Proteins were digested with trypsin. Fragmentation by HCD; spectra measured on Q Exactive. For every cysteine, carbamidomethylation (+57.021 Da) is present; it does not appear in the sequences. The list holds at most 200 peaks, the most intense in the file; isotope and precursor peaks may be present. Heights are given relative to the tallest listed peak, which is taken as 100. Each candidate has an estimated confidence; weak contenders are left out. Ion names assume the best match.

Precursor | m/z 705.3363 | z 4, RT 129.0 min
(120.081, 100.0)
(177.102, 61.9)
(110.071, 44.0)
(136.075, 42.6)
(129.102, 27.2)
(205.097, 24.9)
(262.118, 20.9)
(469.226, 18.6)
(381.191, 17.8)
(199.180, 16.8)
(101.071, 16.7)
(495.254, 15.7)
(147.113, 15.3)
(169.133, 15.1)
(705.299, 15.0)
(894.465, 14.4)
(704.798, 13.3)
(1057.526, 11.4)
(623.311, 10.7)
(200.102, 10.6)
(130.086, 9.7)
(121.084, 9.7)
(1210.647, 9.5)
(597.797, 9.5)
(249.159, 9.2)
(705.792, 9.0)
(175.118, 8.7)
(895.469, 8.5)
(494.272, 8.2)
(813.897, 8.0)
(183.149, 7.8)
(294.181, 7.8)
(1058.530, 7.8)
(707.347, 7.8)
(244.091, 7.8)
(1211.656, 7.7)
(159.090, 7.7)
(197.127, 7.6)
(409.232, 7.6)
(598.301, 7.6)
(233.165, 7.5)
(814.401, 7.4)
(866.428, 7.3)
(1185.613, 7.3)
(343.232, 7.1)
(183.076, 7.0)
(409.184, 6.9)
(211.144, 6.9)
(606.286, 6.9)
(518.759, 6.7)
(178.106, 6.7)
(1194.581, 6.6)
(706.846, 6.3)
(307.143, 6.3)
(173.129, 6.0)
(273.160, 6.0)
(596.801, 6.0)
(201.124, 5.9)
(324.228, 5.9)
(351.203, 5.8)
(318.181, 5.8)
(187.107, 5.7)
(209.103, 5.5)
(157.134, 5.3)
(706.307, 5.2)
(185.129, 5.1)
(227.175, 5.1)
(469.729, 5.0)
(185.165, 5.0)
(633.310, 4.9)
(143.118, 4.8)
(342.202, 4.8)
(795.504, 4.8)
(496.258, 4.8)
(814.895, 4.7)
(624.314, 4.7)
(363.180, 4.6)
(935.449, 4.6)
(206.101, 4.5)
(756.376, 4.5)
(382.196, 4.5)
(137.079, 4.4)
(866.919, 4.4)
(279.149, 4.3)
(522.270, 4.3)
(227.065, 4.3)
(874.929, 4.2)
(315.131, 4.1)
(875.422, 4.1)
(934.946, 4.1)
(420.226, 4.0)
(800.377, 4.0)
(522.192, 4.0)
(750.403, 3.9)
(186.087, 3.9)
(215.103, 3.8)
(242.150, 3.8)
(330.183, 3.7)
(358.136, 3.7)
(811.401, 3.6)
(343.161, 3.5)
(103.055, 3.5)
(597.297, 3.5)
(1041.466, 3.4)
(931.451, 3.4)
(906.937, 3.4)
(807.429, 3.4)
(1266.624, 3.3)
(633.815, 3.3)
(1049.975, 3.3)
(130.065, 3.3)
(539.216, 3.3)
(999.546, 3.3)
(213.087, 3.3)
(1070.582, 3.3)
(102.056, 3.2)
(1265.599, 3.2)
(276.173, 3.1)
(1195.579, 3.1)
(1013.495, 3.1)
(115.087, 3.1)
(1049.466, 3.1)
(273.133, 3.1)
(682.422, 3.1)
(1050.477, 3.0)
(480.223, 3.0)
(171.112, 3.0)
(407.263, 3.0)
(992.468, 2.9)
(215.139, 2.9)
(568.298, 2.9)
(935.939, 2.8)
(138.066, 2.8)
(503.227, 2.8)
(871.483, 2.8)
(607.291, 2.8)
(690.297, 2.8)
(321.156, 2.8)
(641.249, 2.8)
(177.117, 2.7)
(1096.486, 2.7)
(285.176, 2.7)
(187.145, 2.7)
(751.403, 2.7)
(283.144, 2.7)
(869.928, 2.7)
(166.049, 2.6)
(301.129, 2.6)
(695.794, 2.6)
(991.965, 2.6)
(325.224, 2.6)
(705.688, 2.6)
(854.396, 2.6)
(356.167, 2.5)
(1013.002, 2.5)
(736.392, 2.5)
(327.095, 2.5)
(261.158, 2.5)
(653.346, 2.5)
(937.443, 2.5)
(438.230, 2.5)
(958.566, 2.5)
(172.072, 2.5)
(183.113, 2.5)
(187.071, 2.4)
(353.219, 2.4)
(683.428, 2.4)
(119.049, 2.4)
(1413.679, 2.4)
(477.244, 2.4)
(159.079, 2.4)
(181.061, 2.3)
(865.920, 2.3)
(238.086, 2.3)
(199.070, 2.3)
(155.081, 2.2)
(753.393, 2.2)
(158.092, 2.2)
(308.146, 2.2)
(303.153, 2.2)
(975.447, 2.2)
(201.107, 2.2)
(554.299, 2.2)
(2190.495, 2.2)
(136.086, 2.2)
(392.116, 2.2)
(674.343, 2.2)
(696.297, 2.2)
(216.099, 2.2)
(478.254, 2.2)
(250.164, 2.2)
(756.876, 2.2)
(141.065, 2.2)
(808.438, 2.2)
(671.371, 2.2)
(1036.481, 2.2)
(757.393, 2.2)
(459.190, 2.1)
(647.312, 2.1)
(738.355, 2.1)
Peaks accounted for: 147.113: y1 | 294.181: y2 | 351.203: y3 | 438.230: y4 | 495.254: y5 | 623.311: y6 | 736.392: y7 | 807.429: y8 | 894.465: y9 | 1057.526: y10 | 1194.581: y11 | 597.797: y11²⁺ | 633.310: y12²⁺ | 756.376: y14²⁺ | 813.897: y15²⁺ | 934.946: y18²⁺ | 991.965: y19²⁺ | 1049.466: y20²⁺ | 205.097: b2 | 262.118: b3 | 409.184: b4 | 522.270: b5 | 129.102: y1-H2O | 130.086: y1-NH3 | 420.226: y4-H2O | 477.244: y5-H2O | 606.286: y6-NH3 | 303.153: y6-H2O²⁺ | 177.102: a2 | 381.191: a4 | 494.272: a5 | 157.134: int(IA-CO) | 158.092: int(GQ-CO) | 172.072: int(NG) | 185.129: int(IA) | 186.087: int(GQ) | 187.107: int(DV-CO) | 200.102: int(AQ) | 209.103: int(AH) | 215.103: int(DV) | 216.099: int(QD-CO) | 233.165: int(FI-CO) | 242.150: int(IQ) | 244.091: int(QD) | 261.158: int(FI) | 273.133: int(HY-CO) | 301.129: int(HY) | 318.181: int(GFI) | 343.161: int(QDV) | 356.167: int(FAH) | 358.136: int(QDN) | 101.071: Q immonium | 110.071: H immonium | 120.081: F immonium | 136.075: Y immonium | 121.084: F immonium iso1 | 137.079: Y immonium iso1 | 178.106: a2 iso1 | 201.107: int(AQ) iso1 | 206.101: b2 iso1 | 382.196: a4 iso1 | 496.258: y5 iso1 | 598.301: y11²⁺ iso1 | 607.291: y6-NH3 iso1 | 624.314: y6 iso1 | 633.815: y12²⁺ iso1 | 756.876: y14²⁺ iso1 | 808.438: y8 iso1 | 814.401: y15²⁺ iso1 | 814.895: y15²⁺ iso2 | 895.469: y9 iso1 | 935.449: y18²⁺ iso1 | 992.468: y19²⁺ iso1 | 1049.975: y20²⁺ iso1 | 1050.477: y20²⁺ iso2 | 1058.530: y10 iso1 | 1195.579: y11 iso1
Putative peptide: GFGFIAQDNGGQDVFAHYSAIQGSGFK (0.99)
Modified residues: none
Mass error: +0.5 ppm
Matched intensity: 58%
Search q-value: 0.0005
Precursor neutral mass: 2817.316 Da
Order taken from the database: G1-F2, A6-Q7, G10-Q12, V14-F15